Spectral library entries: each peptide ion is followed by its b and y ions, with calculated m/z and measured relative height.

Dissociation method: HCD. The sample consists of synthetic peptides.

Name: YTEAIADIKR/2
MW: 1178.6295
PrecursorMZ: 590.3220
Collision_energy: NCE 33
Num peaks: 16
175.119 25 y1
265.118 31 b2
303.214 6 y2
358.227 4 y6(2+)
393.745 9 y7(2+)
394.161 15 b3
416.298 30 y3
458.267 11 y8(2+)
465.198 18 b4
508.790 17 y9(2+)
531.325 22 y4
602.362 99 y5
715.446 69 y6
786.483 75 y7
915.526 100 y8
1016.573 29 y9

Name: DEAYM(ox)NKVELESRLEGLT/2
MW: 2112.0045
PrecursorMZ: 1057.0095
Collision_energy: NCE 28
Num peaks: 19
245.077 29 b2
316.114 86 b3
479.177 43 b4
626.213 29 b5
775.431 71 y7
817.925 29 y14(2+)
847.906 14 b14(2+)
899.456 43 y15(2+)
904.473 57 y8
912.428 86 b15(2+)
934.975 71 y16(2+)
940.938 29 b16(2+)
967.419 43 b8
997.480 86 b17(2+)
999.496 43 y17(2+)
1017.557 57 y9
1096.462 14 b9
1146.600 100 y10
1245.668 71 y11

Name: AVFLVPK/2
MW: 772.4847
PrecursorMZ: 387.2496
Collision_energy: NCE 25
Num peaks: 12
147.113 5 y1
171.113 35 b2
244.166 100 y2
302.197 13 y5(2+)
318.181 6 b3
343.234 21 y3
351.731 2 y6(2+)
431.265 2 b4
456.318 15 y4
530.334 1 b5
603.386 88 y5
702.455 3 y6

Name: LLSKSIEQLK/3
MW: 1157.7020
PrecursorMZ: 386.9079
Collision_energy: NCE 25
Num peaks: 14
147.113 9 y1
227.175 11 b2
260.197 5 y2
388.255 8 y3
423.258 22 y7(2+)
466.774 100 y8(2+)
517.298 14 y4
523.316 94 y9(2+)
529.334 1 b5
630.382 11 y5
717.414 69 y6
845.509 6 y7
899.520 2 b8
932.541 4 y8

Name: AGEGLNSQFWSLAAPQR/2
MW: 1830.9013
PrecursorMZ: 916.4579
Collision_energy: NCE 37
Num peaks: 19
129.066 11 b2
175.119 33 y1
258.108 6 b3
303.178 5 y2
315.130 14 b4
400.230 100 y3
428.214 4 b5
471.267 50 y4
542.305 43 y5
629.289 4 b7
655.389 26 y6
742.421 69 y7
928.500 73 y8
1075.568 70 y9
1203.627 27 y10
1290.659 46 y11
1404.702 41 y12
1517.786 4 y13
1574.807 2 y14

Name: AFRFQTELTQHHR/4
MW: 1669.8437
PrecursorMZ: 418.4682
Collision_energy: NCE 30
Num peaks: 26
156.593 5 y2(2+)
175.119 66 y1
188.111 7 b3(2+)
219.113 11 b2
225.122 29 y3(2+)
289.151 7 y4(2+)
312.178 88 y2
325.674 2 b5(2+)
339.675 58 y5(2+)
375.214 32 b3
396.217 59 y6(2+)
449.237 100 y3
460.738 25 y7(2+)
484.920 32 y11(3+)
511.262 31 y8(2+)
533.943 58 y12(3+)
577.295 66 y4
648.826 3 y10(2+)
650.341 25 b5
678.343 77 y5
680.344 14 b11(2+)
751.389 5 b6
791.427 38 y6
880.431 3 b7
920.470 6 y7
1021.517 2 y8

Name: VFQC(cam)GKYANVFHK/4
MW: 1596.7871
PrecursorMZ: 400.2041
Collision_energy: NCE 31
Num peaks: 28
147.113 46 y1
216.124 4 y3(2+)
247.144 20 b2
265.658 4 y4(2+)
284.172 96 y2
322.679 4 y5(2+)
358.198 4 y6(2+)
375.203 4 b3
408.538 3 y10(3+)
431.240 86 y3
439.730 4 y7(2+)
451.224 6 y11(3+)
500.247 6 y12(3+)
503.777 7 y8(2+)
530.309 35 y4
532.288 28 y9(2+)
534.750 2 b9(2+)
592.255 8 b5
612.303 100 y10(2+)
644.352 39 y5
676.332 6 y11(2+)
715.389 44 y6
720.350 2 b6
878.452 46 y7
883.413 3 b7
1006.547 2 y8
1063.568 6 y9
1068.493 4 b9

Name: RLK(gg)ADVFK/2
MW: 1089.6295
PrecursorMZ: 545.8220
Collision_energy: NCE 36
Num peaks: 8
147.113 35 y1
294.181 25 y2
349.701 3 b5(2+)
393.250 7 y3
583.367 3 b4
698.394 100 b5
797.463 34 b6
944.531 18 b7

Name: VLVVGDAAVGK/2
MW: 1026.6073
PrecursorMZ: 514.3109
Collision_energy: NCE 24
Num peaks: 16
204.134 5 y2
213.160 100 b2
303.203 3 y3
312.228 42 b3
358.701 1 y8(2+)
374.240 1 y4
408.235 17 y9(2+)
411.297 7 b4
445.277 4 y5
464.777 4 y10(2+)
560.304 4 y6
617.325 58 y7
716.394 66 y8
725.419 1 b8
815.462 78 y9
928.546 4 y10

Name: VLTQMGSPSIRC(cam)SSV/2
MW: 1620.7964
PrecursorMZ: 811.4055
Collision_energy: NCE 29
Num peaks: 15
213.160 24 b2
314.207 8 b3
442.266 9 b4
573.307 11 b5
590.776 3 y11(2+)
630.328 6 b6
705.329 8 y13(2+)
709.350 3 b13(2+)
808.398 4 y7
992.483 50 y9
1049.504 100 y10
1180.545 48 y11
1308.604 12 y12
1330.661 3 b12
1409.651 15 y13